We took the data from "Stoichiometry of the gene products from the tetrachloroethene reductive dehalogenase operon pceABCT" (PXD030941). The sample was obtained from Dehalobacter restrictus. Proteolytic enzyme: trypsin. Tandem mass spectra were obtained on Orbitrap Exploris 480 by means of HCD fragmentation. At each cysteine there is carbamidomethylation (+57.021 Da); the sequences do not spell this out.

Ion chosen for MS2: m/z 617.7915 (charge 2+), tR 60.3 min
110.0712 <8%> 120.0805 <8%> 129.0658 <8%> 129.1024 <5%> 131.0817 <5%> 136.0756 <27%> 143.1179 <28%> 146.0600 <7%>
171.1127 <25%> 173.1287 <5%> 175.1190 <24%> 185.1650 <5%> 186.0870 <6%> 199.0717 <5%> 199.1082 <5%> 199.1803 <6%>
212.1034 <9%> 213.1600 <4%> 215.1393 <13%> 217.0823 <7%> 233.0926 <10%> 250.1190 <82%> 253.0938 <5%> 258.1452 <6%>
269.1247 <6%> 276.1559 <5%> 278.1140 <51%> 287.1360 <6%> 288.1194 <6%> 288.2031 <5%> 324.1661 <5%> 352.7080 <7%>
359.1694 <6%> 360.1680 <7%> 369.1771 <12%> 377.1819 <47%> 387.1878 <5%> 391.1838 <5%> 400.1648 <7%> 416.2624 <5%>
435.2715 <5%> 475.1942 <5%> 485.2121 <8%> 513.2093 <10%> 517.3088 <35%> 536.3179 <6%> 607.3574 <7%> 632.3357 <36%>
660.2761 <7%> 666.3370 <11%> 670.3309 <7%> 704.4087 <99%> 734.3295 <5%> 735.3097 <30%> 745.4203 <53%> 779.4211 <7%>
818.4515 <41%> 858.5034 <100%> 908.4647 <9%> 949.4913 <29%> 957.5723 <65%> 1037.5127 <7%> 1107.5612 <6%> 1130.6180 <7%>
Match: GLESIPYDHFG
Conf.: 80%
Other candidates: anything else, 20%
Neutral mass: 1233.568 Da
Ion assignments:
* 110.0712 = H immonium
* 120.0805 = F immonium
* 136.0756 = Y immonium
* 143.1179 = a2
* 171.1127 = b2
* 360.1680 = y3
* 369.1771 = b4-H2O
* 387.1878 = b4
* 475.1942 = y4
* 735.3097 = y6